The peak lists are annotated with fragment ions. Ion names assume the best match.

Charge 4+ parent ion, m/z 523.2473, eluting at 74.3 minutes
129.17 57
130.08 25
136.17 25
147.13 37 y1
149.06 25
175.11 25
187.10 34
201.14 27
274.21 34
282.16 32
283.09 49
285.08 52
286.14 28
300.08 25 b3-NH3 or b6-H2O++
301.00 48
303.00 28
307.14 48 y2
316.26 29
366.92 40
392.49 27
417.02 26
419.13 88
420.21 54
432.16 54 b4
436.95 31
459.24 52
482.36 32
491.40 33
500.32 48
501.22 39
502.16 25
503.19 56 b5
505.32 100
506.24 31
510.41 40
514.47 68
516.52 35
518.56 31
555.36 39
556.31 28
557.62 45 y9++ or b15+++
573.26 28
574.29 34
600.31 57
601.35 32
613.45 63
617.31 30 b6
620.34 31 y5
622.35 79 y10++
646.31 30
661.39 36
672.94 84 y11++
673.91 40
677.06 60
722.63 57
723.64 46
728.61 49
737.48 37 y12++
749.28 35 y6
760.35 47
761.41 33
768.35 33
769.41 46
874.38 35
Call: KTSDANETEDHLESLIC(cam)K, firm
Mods: carbamidomethylation on C17
Elemental formula: C85H140N24O35S
Error: -1.6 ppm
Matched intensity: 21%
Backbone bonds with an ion: 9 of 17
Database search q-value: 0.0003
Precursor neutral mass: 2088.960 Da
Residues the ladder does not order: K1-D4, E9-L12, S14-I16

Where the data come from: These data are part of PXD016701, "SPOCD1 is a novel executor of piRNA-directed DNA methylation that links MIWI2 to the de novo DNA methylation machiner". Species sampled: Mus musculus. Protease used: trypsin. Instrument: Orbitrap Fusion Lumos, HCD. Expect fragment mass errors of up to 0.5 m/z.